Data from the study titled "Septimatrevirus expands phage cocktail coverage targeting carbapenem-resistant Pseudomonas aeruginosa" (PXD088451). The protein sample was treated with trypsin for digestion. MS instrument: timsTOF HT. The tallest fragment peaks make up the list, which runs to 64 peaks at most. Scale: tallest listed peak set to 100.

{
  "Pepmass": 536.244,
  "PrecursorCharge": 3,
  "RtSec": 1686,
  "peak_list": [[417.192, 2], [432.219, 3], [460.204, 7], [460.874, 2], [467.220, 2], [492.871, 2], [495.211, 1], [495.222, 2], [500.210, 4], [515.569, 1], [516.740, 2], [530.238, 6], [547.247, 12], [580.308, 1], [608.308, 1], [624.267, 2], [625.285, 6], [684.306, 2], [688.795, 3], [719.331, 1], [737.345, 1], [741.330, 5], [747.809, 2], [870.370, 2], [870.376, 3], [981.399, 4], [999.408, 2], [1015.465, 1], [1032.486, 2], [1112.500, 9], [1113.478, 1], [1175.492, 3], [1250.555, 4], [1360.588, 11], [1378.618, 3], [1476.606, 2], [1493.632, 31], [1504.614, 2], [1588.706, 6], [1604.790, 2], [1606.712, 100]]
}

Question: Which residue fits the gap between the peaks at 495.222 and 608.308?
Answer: The separation is 113.086, consistent with leucine or isoleucine (L/I) at residue mass 113.084.

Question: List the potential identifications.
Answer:
* IDEHIEEGHDAEGR, probability 99%

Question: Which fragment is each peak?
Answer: 417.192 (y11+++), 432.219 (y4), 460.204 (y12+++), 495.222 (b4), 500.210 (y9++), 530.238 (parent-H2O+++), 547.247 (y5), 580.308 (a5), 608.308 (b5), 625.285 (y11++), 684.306 (y6), 719.331 (b6-H2O), 737.345 (b6), 741.330 (y7), 870.370 (y8), 981.399 (y9-H2O), 999.408 (y9), 1112.500 (y10), 1175.492 (b10), 1360.588 (y12-H2O), 1378.618 (y12), 1476.606 (y13-NH3), 1493.632 (y13), 1606.712 (parent)